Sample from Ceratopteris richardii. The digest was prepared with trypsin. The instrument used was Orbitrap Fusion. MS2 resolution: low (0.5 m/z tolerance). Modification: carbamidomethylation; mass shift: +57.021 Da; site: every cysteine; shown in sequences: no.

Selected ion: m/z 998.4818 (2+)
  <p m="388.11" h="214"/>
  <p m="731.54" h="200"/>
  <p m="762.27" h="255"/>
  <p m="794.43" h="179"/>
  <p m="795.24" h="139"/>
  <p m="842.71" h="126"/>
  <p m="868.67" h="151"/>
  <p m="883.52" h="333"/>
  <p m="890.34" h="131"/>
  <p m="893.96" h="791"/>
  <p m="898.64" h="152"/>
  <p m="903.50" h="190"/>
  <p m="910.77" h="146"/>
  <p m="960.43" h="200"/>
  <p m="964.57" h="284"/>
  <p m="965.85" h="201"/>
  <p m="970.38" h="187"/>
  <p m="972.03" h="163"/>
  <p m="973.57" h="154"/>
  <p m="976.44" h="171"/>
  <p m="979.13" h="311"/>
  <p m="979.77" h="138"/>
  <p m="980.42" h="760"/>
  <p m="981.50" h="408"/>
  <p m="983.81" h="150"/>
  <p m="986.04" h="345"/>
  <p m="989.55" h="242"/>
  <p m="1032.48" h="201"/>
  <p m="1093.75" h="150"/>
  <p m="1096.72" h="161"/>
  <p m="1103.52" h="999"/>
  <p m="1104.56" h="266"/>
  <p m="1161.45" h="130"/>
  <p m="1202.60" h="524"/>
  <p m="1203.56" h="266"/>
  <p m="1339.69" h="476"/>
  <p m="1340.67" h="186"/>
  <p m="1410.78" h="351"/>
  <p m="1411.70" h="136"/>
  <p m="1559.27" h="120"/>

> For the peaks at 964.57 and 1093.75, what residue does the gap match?
The spacing of 129.18 matches glutamate (E), whose residue mass is 129.04.

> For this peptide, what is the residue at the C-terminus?
Arginine, symbol R.

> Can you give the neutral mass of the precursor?
The neutral mass is 1994.949 Da, from (m/z − 1.00728) × 2.

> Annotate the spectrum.
731.54 is y6 | 903.50 is y8 +GD | 1032.48 is y9 +E | 1103.52 is y10 +A | 1202.60 is y11 +V | 1339.69 is y12 +H | 1410.78 is y13 +A | 883.52 is y16^2+ +EII | 794.43 is b7 | 964.57 is b9 +VA | 1093.75 is b10 +E | 989.55 is parent-H2O^2+ | 1104.56 is y10 M+1 | 1203.56 is y11 M+1 | 1340.67 is y12 M+1 | 1411.70 is y13 M+1

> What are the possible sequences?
{"TEEIIAHVAEGDVEDVNR": "99%"}

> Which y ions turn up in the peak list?
y6, y8, y9, y10, y11, y12, y13 and y16.